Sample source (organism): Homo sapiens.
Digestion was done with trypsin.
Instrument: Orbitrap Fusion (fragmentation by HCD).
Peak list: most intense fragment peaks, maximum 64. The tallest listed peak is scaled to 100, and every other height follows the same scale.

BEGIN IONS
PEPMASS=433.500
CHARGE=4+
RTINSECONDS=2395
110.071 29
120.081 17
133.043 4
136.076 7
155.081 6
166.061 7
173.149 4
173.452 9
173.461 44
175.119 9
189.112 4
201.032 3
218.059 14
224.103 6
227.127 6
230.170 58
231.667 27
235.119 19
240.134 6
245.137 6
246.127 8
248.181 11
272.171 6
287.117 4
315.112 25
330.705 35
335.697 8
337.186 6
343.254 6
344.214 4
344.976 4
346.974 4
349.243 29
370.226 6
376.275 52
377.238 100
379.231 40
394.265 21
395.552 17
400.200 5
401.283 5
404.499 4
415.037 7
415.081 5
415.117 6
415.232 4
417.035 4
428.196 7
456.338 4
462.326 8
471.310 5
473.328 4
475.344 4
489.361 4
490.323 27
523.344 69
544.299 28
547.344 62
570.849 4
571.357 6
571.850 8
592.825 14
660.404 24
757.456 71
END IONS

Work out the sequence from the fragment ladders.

For the precursor at m/z 433.500 in charge state 4+, the neutral mass is 1729.971 Da.

With water plus a proton (19.018) as the starting point, the y ladder from the C-terminus reads:
y1 376.275: +357.257 = K(+229.16)
y2 523.344: +147.069 = F
y3 660.404: +137.060 = H
y4 757.456: +97.052 = P
Remainder from the last y ion to MH+: 973.52 = a stretch that the mass alone does not identify

Stepping through the b ions from the N-terminus, beginning from a proton (1.007):
b1 377.238: +376.231 = F with the terminal +229.16
b2 490.323: +113.085 = L/I
b3 547.344: +57.021 = G

From b 547.344, y 757.456 and the neutral mass: 427.19 = a stretch that the mass alone does not identify

The steps fix [TMT6plex]-FLG{427.19}PHFK[TMT6plex], where a mass stands for residues that they leave open. Leu and Ile weigh the same, so both are written L.

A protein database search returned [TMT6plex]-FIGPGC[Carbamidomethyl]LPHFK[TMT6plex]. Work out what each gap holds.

427.19 Da is PGC[Carbamidomethyl]L, whose residues add up to 427.189.
Peptide mass: 1729.974 Da (calculated).

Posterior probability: 0.99
What each peak is:
imm. H: 110.071
imm. F: 120.081
imm. C(cam): 133.043
int. GP: 155.081
int. GC[Carbamidomethyl]: 218.059
cleaved tag: 230.170
int. PH: 235.119
int. PGC[Carbamidomethyl]: 315.112
y3++: 330.705
a1: 349.243
y1: 376.275
b1: 377.238
y4++: 379.231
y8+++: 395.552
int. PGC[Carbamidomethyl]L: 428.196
a2: 462.326
b2: 490.323
y2: 523.344
y7++: 544.299
b3: 547.344
y8++: 592.825
y3: 660.404
y4: 757.456